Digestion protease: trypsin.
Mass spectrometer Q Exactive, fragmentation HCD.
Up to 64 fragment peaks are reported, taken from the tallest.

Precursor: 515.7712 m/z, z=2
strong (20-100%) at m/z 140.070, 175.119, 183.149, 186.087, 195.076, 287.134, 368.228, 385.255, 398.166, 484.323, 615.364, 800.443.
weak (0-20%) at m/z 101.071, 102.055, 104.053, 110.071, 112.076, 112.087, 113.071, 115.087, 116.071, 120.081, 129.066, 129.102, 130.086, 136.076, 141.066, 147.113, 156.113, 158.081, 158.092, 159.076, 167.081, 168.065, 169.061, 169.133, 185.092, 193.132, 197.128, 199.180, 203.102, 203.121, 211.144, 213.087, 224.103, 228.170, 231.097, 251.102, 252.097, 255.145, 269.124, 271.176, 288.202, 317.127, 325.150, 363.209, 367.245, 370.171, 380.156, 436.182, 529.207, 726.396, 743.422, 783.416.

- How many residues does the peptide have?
  Length: 9 residues.

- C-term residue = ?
  Arginine, written R.

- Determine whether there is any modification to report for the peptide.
  No, none.

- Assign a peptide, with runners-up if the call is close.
  ETGQMVPIR
Posterior probability: 99%

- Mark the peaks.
  * 101.071 = imm(Q)
* 102.055 = a_1
* 104.053 = imm(M)
* 112.087 = imm(R-17)
* 141.066 = int(TG-18)
* 158.092 = y_1-17
* 159.076 = int(TG)
* 169.133 = int(VP-28)
* 175.119 = y_1
* 183.149 = int(PI-28)
* 186.087 = int(GQ)
* 197.128 = int(VP)
* 203.102 = a_2
* 211.144 = int(PI)
* 213.087 = b_2-18
* 231.097 = b_2
* 269.124 = int(TGQ-18)
* 271.176 = y_2-17
* 287.134 = int(TGQ)
* 288.202 = y_2
* 317.127 = int(GQM)
* 367.245 = y_3-18
* 368.228 = y_3-17
* 385.255 = y_3
* 398.166 = b_4-18
* 484.323 = y_4
* 529.207 = b_5-18
* 615.364 = y_5
* 726.396 = y_6-17
* 743.422 = y_6
* 783.416 = y_7-17
* 800.443 = y_7

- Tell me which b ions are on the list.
  b2.

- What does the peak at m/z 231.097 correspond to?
  For m/z 231.097, the assignment is b_2: the first 2 residues (ET), charge 1+.

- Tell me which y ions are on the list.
  y1, y2, y3, y4, y5, y6 and y7.